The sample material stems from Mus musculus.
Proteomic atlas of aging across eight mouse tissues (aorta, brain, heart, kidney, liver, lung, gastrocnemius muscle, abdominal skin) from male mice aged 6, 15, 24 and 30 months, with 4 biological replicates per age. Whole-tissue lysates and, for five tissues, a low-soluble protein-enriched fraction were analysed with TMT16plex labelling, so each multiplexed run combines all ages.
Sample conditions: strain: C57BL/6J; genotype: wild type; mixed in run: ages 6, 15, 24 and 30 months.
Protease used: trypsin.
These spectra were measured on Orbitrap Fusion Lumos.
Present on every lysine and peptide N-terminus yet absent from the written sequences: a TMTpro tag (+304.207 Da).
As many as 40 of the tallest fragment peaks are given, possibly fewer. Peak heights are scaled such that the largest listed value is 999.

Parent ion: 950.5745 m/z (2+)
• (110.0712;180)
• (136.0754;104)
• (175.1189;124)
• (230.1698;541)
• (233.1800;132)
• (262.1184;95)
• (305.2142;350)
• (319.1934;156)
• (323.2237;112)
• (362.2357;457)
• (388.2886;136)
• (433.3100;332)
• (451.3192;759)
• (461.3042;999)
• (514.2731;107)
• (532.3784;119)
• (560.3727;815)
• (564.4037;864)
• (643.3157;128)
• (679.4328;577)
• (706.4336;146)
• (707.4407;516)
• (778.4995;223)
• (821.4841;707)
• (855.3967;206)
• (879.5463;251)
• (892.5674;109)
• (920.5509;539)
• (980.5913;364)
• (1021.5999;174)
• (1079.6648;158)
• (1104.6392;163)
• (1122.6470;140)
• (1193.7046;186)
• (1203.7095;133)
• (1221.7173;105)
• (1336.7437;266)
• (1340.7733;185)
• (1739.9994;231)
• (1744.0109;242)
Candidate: GVVFNVTTVDLK, high
Calculated monoisotopic mass: 1899.1326 Da
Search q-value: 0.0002
From protein: Chloride intracellular channel protein 5 (Clic5, Q8BXK9)
Protein positions: 46-57
Organism: Mus musculus
Stretches of unproven order: none
Peak labels:
| m/z | ion |
|---|---|
| 262.12 | internal FN |
| 305.21 | tag ion |
| 362.24 | b1 |
| 433.31 | a2 |
| 451.32 | y1 |
| 461.30 | b2 |
| 532.38 | a3 |
| 560.37 | b3 |
| 564.40 | y2 |
| 679.43 | y3 |
| 707.44 | b4 |
| 778.50 | y4 |
| 821.48 | b5 |
| 879.55 | y5 |
| 920.55 | b6 |
| 980.59 | y6 |
| 1021.60 | b7 |
| 1079.66 | y7 |
| 1104.64 | b8-H2O |
| 1122.65 | b8 |
| 1193.70 | y8 |
| 1203.71 | b9-H2O |
| 1221.72 | b9 |
| 1336.74 | b10 |
| 1340.77 | y9 |